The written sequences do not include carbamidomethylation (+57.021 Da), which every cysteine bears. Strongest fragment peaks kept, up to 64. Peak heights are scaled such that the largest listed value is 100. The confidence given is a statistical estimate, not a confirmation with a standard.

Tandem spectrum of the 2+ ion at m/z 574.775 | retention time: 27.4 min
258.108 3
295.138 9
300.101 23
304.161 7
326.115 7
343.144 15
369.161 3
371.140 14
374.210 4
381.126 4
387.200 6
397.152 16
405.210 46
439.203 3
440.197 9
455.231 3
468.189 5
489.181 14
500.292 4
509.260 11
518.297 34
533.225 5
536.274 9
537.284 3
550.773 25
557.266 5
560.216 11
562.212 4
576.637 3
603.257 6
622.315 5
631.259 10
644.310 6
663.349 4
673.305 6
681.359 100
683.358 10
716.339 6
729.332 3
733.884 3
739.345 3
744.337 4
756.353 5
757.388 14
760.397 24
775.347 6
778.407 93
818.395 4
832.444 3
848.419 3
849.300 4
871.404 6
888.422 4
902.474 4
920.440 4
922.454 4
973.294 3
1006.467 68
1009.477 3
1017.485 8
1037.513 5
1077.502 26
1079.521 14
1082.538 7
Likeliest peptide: AAN[-17.0265]MPYITER (favoured, 75%)
Assignments: 300.10 (int(AN[-17.0265]M)), 304.16 (y2), 326.12 (int(N[-17.0265]MP)), 343.14 (a4), 371.14 (b4), 374.21 (int(PYI)), 387.20 (y3-H2O), 397.15 (int(AN[-17.0265]MP)), 405.21 (y3), 440.20 (a5), 455.23 (y7++), 468.19 (b5), 489.18 (int(N[-17.0265]MPY)), 500.29 (y4-H2O), 518.30 (y4), 603.26 (a6), 631.26 (b6), 663.35 (y5-H2O), 681.36 (y5), 744.34 (b7), 760.40 (y6-H2O), 778.41 (y6), 1006.47 (y8), 1077.50 (y9)

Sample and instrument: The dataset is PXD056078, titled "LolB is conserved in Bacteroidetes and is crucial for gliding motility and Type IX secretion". Sample species: Flavobacterium johnsoniae. The protease here was trypsin. The instrument in this experiment was timsTOF Pro.